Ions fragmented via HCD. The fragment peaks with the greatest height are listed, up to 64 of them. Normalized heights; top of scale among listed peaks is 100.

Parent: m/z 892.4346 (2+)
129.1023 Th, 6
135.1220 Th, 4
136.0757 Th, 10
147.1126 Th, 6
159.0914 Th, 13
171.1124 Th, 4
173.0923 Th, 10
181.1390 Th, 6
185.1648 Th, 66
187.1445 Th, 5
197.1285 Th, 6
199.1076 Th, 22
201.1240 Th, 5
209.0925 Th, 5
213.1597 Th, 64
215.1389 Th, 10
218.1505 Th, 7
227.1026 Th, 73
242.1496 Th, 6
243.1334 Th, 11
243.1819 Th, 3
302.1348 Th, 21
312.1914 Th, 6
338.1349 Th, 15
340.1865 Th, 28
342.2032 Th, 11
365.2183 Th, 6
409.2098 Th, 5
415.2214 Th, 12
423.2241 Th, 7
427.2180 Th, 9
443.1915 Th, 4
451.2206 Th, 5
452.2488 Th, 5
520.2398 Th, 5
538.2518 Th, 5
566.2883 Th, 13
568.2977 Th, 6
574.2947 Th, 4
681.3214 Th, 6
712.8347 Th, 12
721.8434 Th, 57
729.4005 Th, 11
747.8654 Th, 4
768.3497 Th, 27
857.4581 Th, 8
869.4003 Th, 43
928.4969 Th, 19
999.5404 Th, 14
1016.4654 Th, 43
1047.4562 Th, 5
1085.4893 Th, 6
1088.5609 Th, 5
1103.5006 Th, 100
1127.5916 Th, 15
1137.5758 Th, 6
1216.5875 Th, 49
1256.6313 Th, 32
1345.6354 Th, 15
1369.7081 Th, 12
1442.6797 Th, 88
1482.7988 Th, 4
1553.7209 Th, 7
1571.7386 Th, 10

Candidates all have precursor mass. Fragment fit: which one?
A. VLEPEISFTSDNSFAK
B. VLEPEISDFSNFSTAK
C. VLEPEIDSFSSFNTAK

Candidate A.

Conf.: fairly high
Peak identities:
| m/z | ion |
|---|---|
| 147.1126 | y1+ |
| 218.1505 | y2+ |
| 365.2183 | y3+ |
| 452.2488 | y4+ |
| 566.2883 | y5+ |
| 681.3214 | y6+ |
| 768.3497 | y7+ |
| 869.4003 | y8+ |
| 1016.4654 | y9+ |
| 1103.5006 | y10+ |
| 1216.5875 | y11+ |
| 1345.6354 | y12+ |
| 1442.6797 | y13+ |
| 721.8434 | y13++ |
| 1571.7386 | y14+ |
| 213.1597 | b2+ |
| 342.2032 | b3+ |
| 568.2977 | b5+ |
| 129.1023 | y1-H2O+ |
| 201.1240 | y2-NH3+ |
| 1085.4893 | y10-H2O+ |
| 712.8347 | y13-H2O++ |
| 1553.7209 | y14-H2O+ |
| 185.1648 | a2+ |
| 199.1076 | EP-CO internal |
| 209.0925 | EP-H2O internal |
| 215.1389 | LE-CO internal |
| 227.1026 | EP internal |
| 243.1334 | LE internal |
| 340.1865 | LEP internal |
| 427.2180 | PEIS internal |